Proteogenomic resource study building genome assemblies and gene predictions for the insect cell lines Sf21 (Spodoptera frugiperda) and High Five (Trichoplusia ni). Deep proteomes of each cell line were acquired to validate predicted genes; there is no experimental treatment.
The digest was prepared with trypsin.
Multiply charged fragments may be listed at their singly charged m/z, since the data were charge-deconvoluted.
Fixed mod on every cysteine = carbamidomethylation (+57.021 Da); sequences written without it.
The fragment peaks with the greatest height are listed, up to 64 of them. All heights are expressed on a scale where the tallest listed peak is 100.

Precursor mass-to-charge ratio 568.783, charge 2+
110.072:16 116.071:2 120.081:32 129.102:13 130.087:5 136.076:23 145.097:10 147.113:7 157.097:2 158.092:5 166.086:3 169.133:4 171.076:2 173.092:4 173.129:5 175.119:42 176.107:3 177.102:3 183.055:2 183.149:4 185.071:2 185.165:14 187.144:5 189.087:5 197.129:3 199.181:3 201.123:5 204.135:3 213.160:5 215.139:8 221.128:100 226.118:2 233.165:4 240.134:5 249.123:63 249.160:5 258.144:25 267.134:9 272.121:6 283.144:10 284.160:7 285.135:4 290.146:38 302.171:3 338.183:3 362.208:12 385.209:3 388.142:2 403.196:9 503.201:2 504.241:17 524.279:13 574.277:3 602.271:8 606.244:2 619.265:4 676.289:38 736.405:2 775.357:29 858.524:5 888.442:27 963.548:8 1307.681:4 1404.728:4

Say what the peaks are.
y(1) +R = 175.119, y(2) +D = 290.146, y(4) +VD = 504.241, y(5) +D = 619.265, y(6) +G = 676.289, y(7) +V = 775.357, y(8) +L = 888.442, b(2) +TF = 249.123, b(3) +L = 362.208, y(1)-NH3 = 158.092, y(3)-NH3 = 388.142, a(2) = 221.128, VG-CO internal = 129.102, VG internal = 157.097, LV-CO internal = 185.165, LV internal = 213.160, LVGD internal = 385.209, immonium F = 120.081

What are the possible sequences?
TFLVGDVDDR - 99%